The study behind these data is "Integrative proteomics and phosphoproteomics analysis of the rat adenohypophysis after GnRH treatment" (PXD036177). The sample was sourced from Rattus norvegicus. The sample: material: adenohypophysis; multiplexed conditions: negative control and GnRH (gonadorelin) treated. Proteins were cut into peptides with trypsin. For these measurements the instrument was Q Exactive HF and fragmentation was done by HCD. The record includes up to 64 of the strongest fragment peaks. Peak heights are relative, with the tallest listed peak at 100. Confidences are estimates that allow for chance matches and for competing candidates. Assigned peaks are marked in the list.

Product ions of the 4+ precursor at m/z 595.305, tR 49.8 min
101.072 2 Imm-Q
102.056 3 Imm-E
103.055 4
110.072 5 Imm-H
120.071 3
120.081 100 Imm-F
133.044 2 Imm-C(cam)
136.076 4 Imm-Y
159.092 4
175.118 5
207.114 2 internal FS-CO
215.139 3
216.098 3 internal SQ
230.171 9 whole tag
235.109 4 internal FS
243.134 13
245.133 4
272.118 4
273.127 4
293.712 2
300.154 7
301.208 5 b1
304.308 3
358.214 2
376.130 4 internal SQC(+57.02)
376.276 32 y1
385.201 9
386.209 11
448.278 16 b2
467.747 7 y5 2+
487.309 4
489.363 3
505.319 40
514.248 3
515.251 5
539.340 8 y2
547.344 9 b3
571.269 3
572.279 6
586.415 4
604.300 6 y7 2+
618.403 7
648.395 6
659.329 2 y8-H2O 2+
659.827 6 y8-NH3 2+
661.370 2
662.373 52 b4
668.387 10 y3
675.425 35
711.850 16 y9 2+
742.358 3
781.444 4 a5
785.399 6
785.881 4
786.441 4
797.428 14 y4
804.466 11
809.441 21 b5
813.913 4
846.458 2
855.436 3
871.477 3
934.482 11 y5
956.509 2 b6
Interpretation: (+229.16)-AFVDFFSQC(+57.02)LHEEYK(+229.16) [0.99]
Modified residues: a TMT 6/10/11-plex tag on the N-terminus, carbamidomethylation on C9 and a TMT 6/10/11-plex tag on K15
Molecular formula: C105[13C]8H162N22[15N]2O30S
Share of listed intensity explained: 60%
Source protein: Very-long-chain 3-oxoacyl-CoA reductase (Hsd17b12, Q6P7R8)
Residues: 207-221
Taxon: Rattus norvegicus
Measured neutral mass: 2377.191 Da
Order not fixed by the main ion series: S7-Q8, C9-L10